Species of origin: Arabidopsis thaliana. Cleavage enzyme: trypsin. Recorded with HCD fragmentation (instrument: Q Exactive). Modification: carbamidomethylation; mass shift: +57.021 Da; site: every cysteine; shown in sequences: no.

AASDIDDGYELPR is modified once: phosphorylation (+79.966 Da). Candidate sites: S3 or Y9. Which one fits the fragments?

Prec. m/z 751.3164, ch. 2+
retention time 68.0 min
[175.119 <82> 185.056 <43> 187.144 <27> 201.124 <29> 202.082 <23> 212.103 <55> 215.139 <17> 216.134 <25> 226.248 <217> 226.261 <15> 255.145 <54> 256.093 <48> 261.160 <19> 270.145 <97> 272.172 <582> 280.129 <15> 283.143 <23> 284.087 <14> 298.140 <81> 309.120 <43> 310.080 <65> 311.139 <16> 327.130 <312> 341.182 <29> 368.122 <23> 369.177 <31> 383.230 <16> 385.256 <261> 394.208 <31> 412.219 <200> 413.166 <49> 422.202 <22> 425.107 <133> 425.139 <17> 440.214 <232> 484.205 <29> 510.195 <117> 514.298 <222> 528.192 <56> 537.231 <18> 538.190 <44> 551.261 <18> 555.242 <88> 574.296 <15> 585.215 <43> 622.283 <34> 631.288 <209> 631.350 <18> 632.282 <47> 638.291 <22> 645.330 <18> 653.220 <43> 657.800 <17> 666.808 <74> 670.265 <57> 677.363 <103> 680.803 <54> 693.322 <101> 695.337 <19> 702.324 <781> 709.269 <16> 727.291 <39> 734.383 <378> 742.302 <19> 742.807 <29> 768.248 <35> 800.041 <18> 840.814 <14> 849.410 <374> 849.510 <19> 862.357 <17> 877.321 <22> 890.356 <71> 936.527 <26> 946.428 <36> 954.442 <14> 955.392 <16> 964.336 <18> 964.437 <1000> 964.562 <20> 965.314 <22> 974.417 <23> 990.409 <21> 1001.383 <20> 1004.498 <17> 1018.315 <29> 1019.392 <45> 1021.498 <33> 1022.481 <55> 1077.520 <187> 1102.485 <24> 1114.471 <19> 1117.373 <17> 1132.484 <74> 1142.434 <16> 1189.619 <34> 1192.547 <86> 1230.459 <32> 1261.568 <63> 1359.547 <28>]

The modification is placed on S3, which gives AAS[Phospho]DIDDGYELPR. y6 at 734.383, y7 at 849.410 and y8 at 964.437 can be explained by S3 but not by Y9.

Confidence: 99%
Assignments: y1 at 175.119, b3-H3PO4 at 212.103, y2-NH3 at 255.145, y2 at 272.172, b3 at 310.080, b4-H3PO4 at 327.130, y3 at 385.256, b4 at 425.107, b5-H3PO4 at 440.214, a5 at 510.195, y4 at 514.298, b5 at 538.190, b6-H3PO4 at 555.242, y11-H3PO4++ at 631.288, b6 at 653.220, y12-H3PO4++ at 666.808, b7-H3PO4 at 670.265, y5 at 677.363, p-H3PO4++ at 702.324, b8-H3PO4 at 727.291, y6 at 734.383, p-H2O++ at 742.302, p-NH3++ at 742.807, b7 at 768.248, y7 at 849.410, b9-H3PO4 at 890.356, y8-H2O at 946.428, y8 at 964.437, b10-H3PO4 at 1019.392, y9 at 1077.520, b10 at 1117.373, b11-H3PO4 at 1132.484, y10 at 1192.547, b11 at 1230.459, y11-H3PO4 at 1261.568, y11 at 1359.547